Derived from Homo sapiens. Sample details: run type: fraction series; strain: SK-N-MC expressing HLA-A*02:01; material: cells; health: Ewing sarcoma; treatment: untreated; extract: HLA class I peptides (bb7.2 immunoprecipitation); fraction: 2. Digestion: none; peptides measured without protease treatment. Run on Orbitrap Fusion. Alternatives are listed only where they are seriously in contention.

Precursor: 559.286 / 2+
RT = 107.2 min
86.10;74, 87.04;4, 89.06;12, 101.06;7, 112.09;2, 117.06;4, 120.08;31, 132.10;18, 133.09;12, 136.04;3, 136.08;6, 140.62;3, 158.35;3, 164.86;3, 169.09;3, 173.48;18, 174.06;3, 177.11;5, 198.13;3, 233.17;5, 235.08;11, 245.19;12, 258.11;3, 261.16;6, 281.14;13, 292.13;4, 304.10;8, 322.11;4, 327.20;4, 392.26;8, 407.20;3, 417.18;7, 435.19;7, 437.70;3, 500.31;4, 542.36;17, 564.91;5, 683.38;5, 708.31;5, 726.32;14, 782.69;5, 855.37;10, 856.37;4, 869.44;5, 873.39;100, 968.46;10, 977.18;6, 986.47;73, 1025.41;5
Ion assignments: 132.10: y1 +I, 245.19: y2 +L, 392.26: y3 +F, 683.38: y5 +YQ, 235.08: b2 +SM[Oxidation], 322.11: b3 +S, 435.19: b4 +I, 726.32: b6 +YQ, 873.39: b7 +F, 986.47: b8 +L, 258.11: b3-CH4SO, 304.10: b3-H2O, 417.18: b4-H2O, 708.31: b6-H2O, 855.37: b7-H2O, 856.37: b7-NH3, 968.46: b8-H2O, 407.20: a4, 233.17: int. FL-CO, 261.16: int. FL, 292.13: int. YQ, 86.10: L/I immonium, 120.08: F immonium, 136.08: Y immonium
Hits:
#1 SM[Oxidation]SIYQFLI	0.99
Chemical formula: C52H80N10O15S
Cleavages seen: 6 of 8
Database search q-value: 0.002
Protein: Flap endonuclease 1 (FEN1, P39748)
Species: Homo sapiens
Observed mass: 1116.557 Da